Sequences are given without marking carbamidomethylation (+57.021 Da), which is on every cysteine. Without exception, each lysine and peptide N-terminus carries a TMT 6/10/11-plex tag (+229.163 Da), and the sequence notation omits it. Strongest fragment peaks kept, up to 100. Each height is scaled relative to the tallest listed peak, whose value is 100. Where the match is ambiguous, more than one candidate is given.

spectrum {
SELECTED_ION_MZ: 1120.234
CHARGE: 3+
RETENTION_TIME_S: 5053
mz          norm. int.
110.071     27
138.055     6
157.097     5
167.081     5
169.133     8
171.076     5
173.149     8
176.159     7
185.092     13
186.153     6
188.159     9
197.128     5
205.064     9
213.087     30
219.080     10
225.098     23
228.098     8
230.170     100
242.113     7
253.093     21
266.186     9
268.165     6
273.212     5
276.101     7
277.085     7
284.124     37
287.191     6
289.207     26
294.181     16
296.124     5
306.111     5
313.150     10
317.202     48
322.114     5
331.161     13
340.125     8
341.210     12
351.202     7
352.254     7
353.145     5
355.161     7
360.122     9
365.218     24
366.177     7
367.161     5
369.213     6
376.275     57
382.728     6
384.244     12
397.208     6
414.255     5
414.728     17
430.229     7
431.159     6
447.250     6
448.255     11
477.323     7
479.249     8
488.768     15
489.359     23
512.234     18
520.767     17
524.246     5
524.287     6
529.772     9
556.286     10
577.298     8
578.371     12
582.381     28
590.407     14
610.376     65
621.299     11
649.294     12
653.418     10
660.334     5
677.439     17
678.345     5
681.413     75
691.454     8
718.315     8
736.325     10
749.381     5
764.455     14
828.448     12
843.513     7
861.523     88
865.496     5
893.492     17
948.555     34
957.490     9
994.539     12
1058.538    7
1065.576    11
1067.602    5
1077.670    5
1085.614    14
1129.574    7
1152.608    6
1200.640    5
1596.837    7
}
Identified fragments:
* 376.275 = y(1)
* 489.359 = y(2)
* 590.407 = y(3)
* 677.439 = y(4)
* 861.523 = y(6)
* 948.555 = y(7)
* 1085.614 = y(8)
* 1200.640 = y(9)
* 1596.837 = y(13)
* 317.202 = b(1)
* 414.255 = b(2)
* 610.376 = b(4)
* 681.413 = b(5)
* 828.448 = b(6)
* 957.490 = b(7)
* 1058.538 = b(8)
* 1129.574 = b(9)
* 287.191 = y(3)-NH3++
* 843.513 = y(6)-H2O
* 1067.602 = y(8)-H2O
* 893.492 = b(7)-CH4SO
* 994.539 = b(8)-CH4SO
* 1065.576 = b(9)-CH4SO
* 1152.608 = b(10)-CH4SO
* 289.207 = a(1)
* 582.381 = a(4)
* 653.418 = a(5)
* 268.165 = internal PVA
* 276.101 = internal GM(+15.99)A
* 284.124 = internal PDA
* 294.181 = internal PPV
* 306.111 = internal TGM(+15.99)
* 322.114 = internal DHS-H2O
* 340.125 = internal DHS
* 365.218 = internal PPVA
* 366.177 = internal LDH
* 397.208 = internal PDAL
* 512.234 = internal PDALD
* 649.294 = internal PDALDH
* 110.071 = Imm-H
* 230.170 = tag ion
ID: SPPVAM(+15.99)ETASTGM(+15.99)AAVPDALDHSPSSTLK (99%)
Modifications: oxidation on M6 and oxidation on M13
Elemental formula: C137[13C]8H238N34[15N]2O50S2
Calculated monoisotopic mass: 3357.6838 Da
Matched intensity: 63%
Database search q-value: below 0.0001
From protein: Reticulon-1 (Rtn1, Q8K0T0)
Species: Mus musculus
Precursor neutral mass: 3357.680 Da
Stretches of unproven order: P3-V4, S10-V16, P17-L20, P24-S25

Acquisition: The specimen is from Mus musculus. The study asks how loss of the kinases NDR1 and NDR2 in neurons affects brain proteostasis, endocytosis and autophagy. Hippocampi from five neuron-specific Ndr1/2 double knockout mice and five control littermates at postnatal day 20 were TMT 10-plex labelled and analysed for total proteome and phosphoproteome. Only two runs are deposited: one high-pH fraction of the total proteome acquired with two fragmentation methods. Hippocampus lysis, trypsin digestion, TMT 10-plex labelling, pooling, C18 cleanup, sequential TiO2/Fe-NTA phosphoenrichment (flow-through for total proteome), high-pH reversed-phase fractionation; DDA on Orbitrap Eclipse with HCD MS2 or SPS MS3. Experimental condition: strain: C57BL/6J background; material: hippocampus; time: postnatal day 20; extract: total proteome (phospho-enrichment flow-through), high-pH reversed-phase fraction; tmt mix: 5 control and 5 Ndr1/2 double knockout hippocampi; fraction: high-pH fraction 4. The proteins were cleaved with trypsin. Measured on Orbitrap Eclipse (HCD).